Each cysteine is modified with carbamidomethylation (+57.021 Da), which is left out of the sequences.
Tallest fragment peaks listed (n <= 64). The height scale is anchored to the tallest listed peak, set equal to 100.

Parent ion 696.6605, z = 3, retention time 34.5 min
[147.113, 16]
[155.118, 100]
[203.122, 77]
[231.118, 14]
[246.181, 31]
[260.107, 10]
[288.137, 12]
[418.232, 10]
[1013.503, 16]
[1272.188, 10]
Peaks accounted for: 147.11 (y1+), 203.12 (a2+), 231.12 (b2+), 246.18 (y2+), 260.11 (internal MGA), 288.14 (b3+), 418.23 (y4+), 1013.50 (y11+)
Proposed peptide: VMGAADDAGSSLSGAGSHVGDVK - 90%
Modified residues: none; Formula: C84H138N26O34S; Calculated mass: 2086.9589 Da; Mass error: +0.3 ppm; Matched intensity: 63%; Cleavages seen: 6 of 22; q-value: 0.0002

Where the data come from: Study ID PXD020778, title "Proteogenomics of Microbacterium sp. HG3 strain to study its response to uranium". The biological source of the sample is Microbacterium sp. Peptides were produced with trypsin as the protease. Instrument for these spectra: Q Exactive HF.